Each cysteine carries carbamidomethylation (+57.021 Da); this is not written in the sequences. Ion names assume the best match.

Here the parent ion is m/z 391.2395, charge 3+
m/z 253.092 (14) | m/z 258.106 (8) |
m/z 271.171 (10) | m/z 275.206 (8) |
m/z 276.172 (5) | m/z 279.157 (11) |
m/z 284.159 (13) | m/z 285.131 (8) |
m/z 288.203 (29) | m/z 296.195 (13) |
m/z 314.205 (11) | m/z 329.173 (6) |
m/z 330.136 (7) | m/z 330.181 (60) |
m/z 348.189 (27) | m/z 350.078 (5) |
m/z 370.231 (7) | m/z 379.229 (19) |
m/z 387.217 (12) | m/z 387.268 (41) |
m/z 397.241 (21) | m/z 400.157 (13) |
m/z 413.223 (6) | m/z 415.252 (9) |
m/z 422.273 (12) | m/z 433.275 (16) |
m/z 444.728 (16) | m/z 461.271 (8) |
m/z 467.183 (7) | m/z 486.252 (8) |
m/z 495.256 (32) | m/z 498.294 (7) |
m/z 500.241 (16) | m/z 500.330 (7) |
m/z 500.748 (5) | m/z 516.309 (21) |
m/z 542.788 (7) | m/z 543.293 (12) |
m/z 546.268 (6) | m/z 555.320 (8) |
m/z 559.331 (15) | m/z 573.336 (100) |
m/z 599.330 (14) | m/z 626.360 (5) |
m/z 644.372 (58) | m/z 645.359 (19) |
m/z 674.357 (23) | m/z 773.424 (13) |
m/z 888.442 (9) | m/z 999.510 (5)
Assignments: 288.203 y2 +LR | 387.268 y3 +V | 516.309 y4 +E | 573.336 y5 +G | 644.372 y6 +A | 379.229 y7++ +I | 314.205 b3 +LLS | 415.252 b4 +T | 271.171 y2-NH3 | 498.294 y4-H2O | 555.320 y5-H2O | 626.360 y6-H2O | 296.195 b3-H2O | 397.241 b4-H2O | 258.106 int AGE
Candidate: LLSTIAGEVLR (confidence 0.99)
Chemical formula: C52H94N14O16
Mass error: -0.5 ppm
Backbone bonds with an ion: 7 of 10
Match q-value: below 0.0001
Neutral mass: 1170.697 Da

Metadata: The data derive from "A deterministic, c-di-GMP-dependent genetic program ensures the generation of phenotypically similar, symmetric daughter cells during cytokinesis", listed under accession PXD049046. Taxon: Myxococcus xanthus. The sample: material: cells; treatment: biotin 100 µM and cephalexin 35 µg/ml; time: 4 h; medium: 1% CTT liquid medium; extract: streptavidin enrichment of biotinylated proteins, on-bead tryptic digest. For digestion, trypsin was used. Data were collected with HCD fragmentation on Orbitrap Exploris 480.